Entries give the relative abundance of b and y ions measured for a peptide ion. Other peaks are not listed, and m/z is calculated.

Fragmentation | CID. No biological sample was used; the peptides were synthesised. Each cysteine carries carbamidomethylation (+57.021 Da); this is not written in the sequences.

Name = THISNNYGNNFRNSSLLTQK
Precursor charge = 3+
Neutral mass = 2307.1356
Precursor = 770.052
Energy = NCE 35
239.1139 8% <b(2)>, 245.1552 1% <y(4) 2+>, 275.1714 1% <y(2)>, 277.1401 1% <b(5) 2+>, 301.6972 1% <y(5) 2+>,
334.1616 1% <b(6) 2+>, 352.1979 8% <b(3)>, 376.2191 2% <y(3)>, 439.2299 1% <b(4)>, 445.7507 1% <y(8) 2+>,
489.3031 1% <y(4)>, 501.2254 1% <b(9) 2+>, 523.8013 1% <y(9) 2+>, 553.2729 1% <b(5)>, 558.2469 1% <b(10) 2+>,
597.3355 1% <y(10) 2+>, 602.3872 1% <y(5)>, 654.3569 1% <y(11) 2+>, 667.3158 1% <b(6)>, 689.4192 1% <y(6)>,
711.3784 1% <y(12) 2+>, 739.8892 5% <y(13) 2+>, 776.4512 1% <y(7)>, 810.3691 1% <b(14) 2+>, 821.4208 3% <y(14) 2+>,
830.3792 1% <b(7)>, 878.4423 4% <y(15) 2+>, 887.4006 1% <b(8)>, 890.4942 1% <y(8)>, 910.4272 3% <b(16) 2+>,
935.4637 9% <y(16) 2+>, 966.9692 2% <b(17) 2+>, 978.9797 72% <y(17) 2+>, 1001.4435 1% <b(9)>, 1017.4930 1% <b(18) 2+>,
1035.5217 100% <y(18) 2+>, 1046.5953 1% <y(9)>, 1115.4865 1% <b(10)>, 1193.6637 1% <y(10)>, 1262.5549 1% <b(11)>,
1307.7067 1% <y(11)>, 1418.6560 1% <b(12)>, 1478.7710 1% <y(13)>

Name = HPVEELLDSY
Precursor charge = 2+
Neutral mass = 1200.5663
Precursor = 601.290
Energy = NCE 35
182.0812 11% <y(1)>, 235.1190 1% <b(2)>, 269.1132 18% <y(2)>, 334.1874 5% <b(3)>, 353.1819 1% <b(6) 2+>,
384.1401 13% <y(3)>, 409.7240 6% <b(7) 2+>, 463.2299 3% <b(4)>, 467.2375 6% <b(8) 2+>, 497.2242 7% <y(4)>,
510.7535 44% <b(9) 2+>, 592.2725 100% <b(5)>, 610.3083 2% <y(5)>, 705.3566 17% <b(6)>, 739.3509 1% <y(6)>,
818.4407 46% <b(7)>, 868.3934 1% <y(7)>, 933.4677 33% <b(8)>, 967.4619 1% <y(8)>, 1020.4996 35% <b(9)>,
1064.5146 1% <y(9)>

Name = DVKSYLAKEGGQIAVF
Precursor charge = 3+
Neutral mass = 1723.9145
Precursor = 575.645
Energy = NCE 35
166.0863 6% <y(1)>, 172.1024 1% <b(3) 2+>, 215.1026 1% <b(2)>, 265.1547 6% <y(2)>, 297.1501 1% <b(5) 2+>,
336.1918 1% <y(3)>, 343.1976 1% <b(3)>, 353.6921 1% <b(6) 2+>, 389.2107 1% <b(7) 2+>, 430.2296 1% <b(4)>,
449.2758 1% <y(4)>, 453.2582 1% <b(8) 2+>, 510.2797 1% <y(10) 2+>, 546.2902 2% <b(10) 2+>, 566.8217 10% <y(11) 2+>,
574.8010 1% <b(11) 2+>, 577.3344 1% <y(5)>, 593.2930 1% <b(5)>, 634.3559 1% <y(6)>, 638.8303 5% <b(12) 2+>,
648.3533 1% <y(12) 2+>, 691.3774 1% <y(7)>, 691.8694 1% <y(13) 2+>, 695.3723 9% <b(13) 2+>, 706.3770 2% <b(6)>,
730.8908 100% <b(14) 2+>, 755.9169 1% <y(14) 2+>, 777.4141 3% <b(7)>, 805.4510 1% <y(15) 2+>, 820.4199 1% <y(8)>,
905.5091 1% <b(8)>, 948.5149 1% <y(9)>, 1019.5520 1% <y(10)>, 1034.5516 1% <b(9)>, 1091.5731 1% <b(10)>,
1132.6361 1% <y(11)>, 1148.5946 1% <b(11)>, 1276.6532 1% <b(12)>

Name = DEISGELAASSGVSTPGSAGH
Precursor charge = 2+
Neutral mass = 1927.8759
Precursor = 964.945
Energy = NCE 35
284.1353 1% <y(3)>, 358.1609 3% <b(3)>, 371.1674 4% <y(4)>, 428.1888 7% <y(5)>, 435.2092 1% <y(10) 2+>,
445.1929 5% <b(4)>, 502.2144 4% <b(5)>, 522.2413 5% <y(12) 2+>, 525.2416 100% <y(6)>, 593.2784 4% <y(14) 2+>,
626.2892 63% <y(7)>, 631.2570 10% <b(6)>, 713.3213 82% <y(8)>, 714.3417 18% <y(16) 2+>, 744.3410 21% <b(7)>,
786.3685 10% <y(18) 2+>, 812.3897 26% <y(9)>, 815.3781 28% <b(8)>, 869.4112 68% <y(10)>, 886.4153 57% <b(9)>,
907.4318 15% <y(20) 2+>, 956.4432 48% <y(11)>, 973.4473 12% <b(10)>, 1043.4752 70% <y(12)>, 1060.4794 13% <b(11)>,
1114.5123 43% <y(13)>, 1117.5007 10% <b(12)>, 1185.5494 25% <y(14)>, 1216.5692 75% <b(13)>, 1298.6335 10% <y(15)>,
1303.6012 40% <b(14)>, 1404.6489 30% <b(15)>, 1427.6761 4% <y(16)>, 1484.6976 2% <y(17)>, 1501.7017 1% <b(16)>,
1558.7231 1% <b(17)>, 1571.7296 1% <y(18)>, 1645.7551 4% <b(18)>, 1684.8137 1% <y(19)>, 1716.7922 4% <b(19)>,
1773.8137 19% <b(20)>